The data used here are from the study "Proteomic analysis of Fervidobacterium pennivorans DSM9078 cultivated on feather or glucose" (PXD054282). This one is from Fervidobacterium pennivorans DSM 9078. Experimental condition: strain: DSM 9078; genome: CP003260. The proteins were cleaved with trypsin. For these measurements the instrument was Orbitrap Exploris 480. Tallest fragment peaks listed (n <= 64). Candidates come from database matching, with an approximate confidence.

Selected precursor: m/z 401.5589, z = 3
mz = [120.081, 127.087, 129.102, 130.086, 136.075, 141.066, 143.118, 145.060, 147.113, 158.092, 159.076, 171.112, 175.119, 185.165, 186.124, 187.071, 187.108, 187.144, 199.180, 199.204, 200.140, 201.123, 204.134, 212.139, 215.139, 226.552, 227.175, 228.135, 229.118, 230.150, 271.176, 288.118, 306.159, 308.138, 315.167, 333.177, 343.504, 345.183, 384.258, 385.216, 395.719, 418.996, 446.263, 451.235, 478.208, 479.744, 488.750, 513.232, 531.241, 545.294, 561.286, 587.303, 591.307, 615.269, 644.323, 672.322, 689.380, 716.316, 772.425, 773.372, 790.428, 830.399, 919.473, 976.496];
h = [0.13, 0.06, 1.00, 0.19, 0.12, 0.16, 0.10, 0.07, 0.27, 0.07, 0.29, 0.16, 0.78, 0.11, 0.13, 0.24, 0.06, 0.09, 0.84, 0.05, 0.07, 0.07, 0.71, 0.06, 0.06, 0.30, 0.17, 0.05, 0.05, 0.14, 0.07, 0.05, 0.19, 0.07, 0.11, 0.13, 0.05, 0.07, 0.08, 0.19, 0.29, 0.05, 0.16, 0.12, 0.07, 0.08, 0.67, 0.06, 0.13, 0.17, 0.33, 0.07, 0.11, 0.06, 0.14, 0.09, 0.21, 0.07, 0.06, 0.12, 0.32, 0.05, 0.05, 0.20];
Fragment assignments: y1 +K = 147.113, y2 +G = 204.134, y3 +E = 333.177, y4 +I = 446.263, y5 +D = 561.286, y6 +K = 689.380, y7 +T = 790.428, y7++ = 395.719, y8 +E = 919.473, y9 +G = 976.496, y9++ = 488.750, y10++ +I = 545.294, b2 +II = 227.175, y1-H2O = 129.102, y1-NH3 = 130.086, y2-H2O = 186.124, y2-NH3 = 187.108, y3-H2O = 315.167, y7-H2O = 772.425, y8-H2O++ = 451.235, y9-H2O++ = 479.744, a2 = 199.180, internal IG-CO = 143.118, internal GE-CO = 159.076, internal IG = 171.112, internal GE = 187.071, internal DI-CO = 201.123, internal TK-H2O = 212.139, internal DI = 229.118, internal TK = 230.150, internal GET = 288.118
Best candidate: IIGETKDIEGK
Confidence in the match: 0.50
Other possibilities: LIGETKDIEGK (0.50)
Leucine and isoleucine cannot be told apart here.
Precursor neutral mass: 1201.655 Da